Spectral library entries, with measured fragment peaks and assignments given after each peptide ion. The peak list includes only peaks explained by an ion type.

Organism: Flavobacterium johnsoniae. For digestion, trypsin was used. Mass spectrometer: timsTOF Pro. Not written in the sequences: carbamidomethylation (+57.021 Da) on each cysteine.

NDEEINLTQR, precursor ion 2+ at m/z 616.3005
359.120 28 [b3]
404.228 28 [y3]
488.159 32 [b4]
501.770 10 [y8++]
613.338 23 [y5-H2O]
631.354 100 [y5]
727.417 12 [y6-NH3]
744.437 93 [y6]
873.478 18 [y7]
1002.517 27 [y8]
Probability: 99%

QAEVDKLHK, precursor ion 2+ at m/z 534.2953
284.174 26 [y2]
329.147 9 [b3]
361.223 13 [y6-H2O++]
452.239 36 [b8-H2O++]
452.731 46 [b8-NH3++]
461.244 7 [b8++]
470.269 6 [y8++]
525.790 67 [precursor-NH3++]
622.370 38 [y5-H2O]
640.379 100 [y5]
721.433 11 [y6-H2O]
739.446 78 [y6]
767.388 23 [b7-NH3]
868.482 98 [y7]
904.463 10 [b8-NH3]
Probability: 99%

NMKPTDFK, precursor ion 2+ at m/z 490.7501
294.177 22 [y2]
304.162 8 [y5++]
409.206 6 [y3]
433.717 8 [y7++]
454.211 5 [b4-NH3]
510.261 9 [y4]
554.276 6 [b5-H2O]
555.264 35 [b5-NH3]
589.307 18 [y5-H2O]
607.305 100 [y5]
687.315 32 [b6]
735.393 6 [y6]
Probability: 99%

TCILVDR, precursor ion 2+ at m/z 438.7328
262.087 9 [b2]
273.118 2 [y2-NH3]
290.149 4 [y2]
372.193 7 [y3-NH3]
375.172 6 [b3]
389.219 26 [y3]
430.229 2 [precursor-NH3++]
502.302 73 [y4]
598.359 2 [y5-NH3]
615.380 100 [y5]
775.408 24 [y6]
Probability: 99%